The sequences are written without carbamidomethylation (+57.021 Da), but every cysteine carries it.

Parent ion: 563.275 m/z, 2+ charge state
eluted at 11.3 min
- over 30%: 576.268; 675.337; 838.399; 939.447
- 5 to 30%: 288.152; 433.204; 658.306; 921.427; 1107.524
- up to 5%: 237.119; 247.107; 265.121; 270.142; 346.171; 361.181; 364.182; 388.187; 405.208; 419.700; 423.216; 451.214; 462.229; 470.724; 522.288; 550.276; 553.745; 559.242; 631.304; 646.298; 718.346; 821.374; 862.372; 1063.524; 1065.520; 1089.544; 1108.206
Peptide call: SVTYVNTEGR
Confidence: secure, 99%
Modifications: none | Molecular formula: C47H76N14O18 | Calculated monoisotopic mass: 1124.5462 Da | Matched intensity: 86% | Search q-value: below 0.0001 | Protein: NADH-ubiquinone oxidoreductase 78 kDa subunit, mitochondrial (PDIGIT_LOCUS3980, A0A9W4XGM6) | Residues: 596-605 | Taxon: Periconia digitata | Order taken from the database: S1-V2, E8-R10
Peak assignments:
m/z 270.14: b3-H2O
m/z 288.15: b3
m/z 346.17: internal-VTY-H2O
m/z 361.18: y3
m/z 364.18: internal-VTY
m/z 419.70: y7++
m/z 433.20: b4-H2O
m/z 451.21: b4
m/z 462.23: y4
m/z 522.29: a5
m/z 550.28: b5
m/z 559.24: y5-NH3
m/z 576.27: y5
m/z 658.31: y6-NH3
m/z 675.34: y6
m/z 821.37: y7-NH3
m/z 838.40: y7
m/z 921.43: y8-H2O
m/z 939.45: y8

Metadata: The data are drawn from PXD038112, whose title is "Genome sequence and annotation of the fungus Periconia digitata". This sample is of Periconia digitata origin. Conditions of this sample: strain: Y3 (CNCM I-4278); material: mycelium. The proteins underwent trypsin digestion. The mass spectrometer was timsTOF Pro.